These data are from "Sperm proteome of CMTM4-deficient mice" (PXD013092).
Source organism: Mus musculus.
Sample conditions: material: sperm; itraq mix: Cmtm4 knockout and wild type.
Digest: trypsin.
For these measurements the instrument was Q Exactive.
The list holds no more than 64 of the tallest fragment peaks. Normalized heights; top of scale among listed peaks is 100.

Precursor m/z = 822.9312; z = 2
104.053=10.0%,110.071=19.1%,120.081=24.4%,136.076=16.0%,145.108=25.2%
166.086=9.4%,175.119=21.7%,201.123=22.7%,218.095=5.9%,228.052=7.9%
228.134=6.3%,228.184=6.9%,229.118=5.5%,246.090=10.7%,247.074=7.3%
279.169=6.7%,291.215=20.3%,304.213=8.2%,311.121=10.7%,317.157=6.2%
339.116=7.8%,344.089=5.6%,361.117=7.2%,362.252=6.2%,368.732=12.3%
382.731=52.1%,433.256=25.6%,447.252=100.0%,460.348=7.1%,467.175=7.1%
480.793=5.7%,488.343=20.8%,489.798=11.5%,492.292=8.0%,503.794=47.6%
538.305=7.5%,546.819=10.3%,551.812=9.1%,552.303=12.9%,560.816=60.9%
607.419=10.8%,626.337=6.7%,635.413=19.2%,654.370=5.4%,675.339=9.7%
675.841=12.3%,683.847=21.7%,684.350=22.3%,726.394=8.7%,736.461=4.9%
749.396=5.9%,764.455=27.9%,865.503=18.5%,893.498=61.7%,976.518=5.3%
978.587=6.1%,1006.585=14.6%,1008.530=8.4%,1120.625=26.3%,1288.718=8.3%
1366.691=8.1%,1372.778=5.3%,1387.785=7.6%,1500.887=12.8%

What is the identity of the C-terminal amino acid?
F, that is, phenylalanine.

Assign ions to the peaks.
166.086 (y1 +F), 279.169 (y2 +L), 488.343 (b2 +(itraq4)-AK(itraq4)), 635.413 (b3 +F), 764.455 (b4 +E), 893.498 (b5 +E), 447.252 (b5^2+), 1006.585 (b6 +L), 503.794 (b6^2+), 1120.625 (b7 +N), 560.816 (b7^2+), 626.337 (b8^2+ +M), 1366.691 (b9 +D), 683.847 (b9^2+), 551.812 (b7-18^2+), 552.303 (b7-17^2+), 675.339 (b9-17^2+), 460.348 (a2), 607.419 (a3), 736.461 (a4), 865.503 (a5), 978.587 (a6), 201.123 (internal-DL-28), 218.095 (internal-NM-28), 228.134 (internal-LN), 229.118 (internal-DL), 246.090 (internal-NM), 247.074 (internal-MD), 361.117 (internal-NMD), 104.053 (imm M), 120.081 (imm F), 145.108 (whole tag), 675.841 (b9-17^2+ isotope), 684.350 (b9^2+ isotope)

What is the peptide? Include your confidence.
  (itraq4)-AK(itraq4)FEELNMDLF, 99%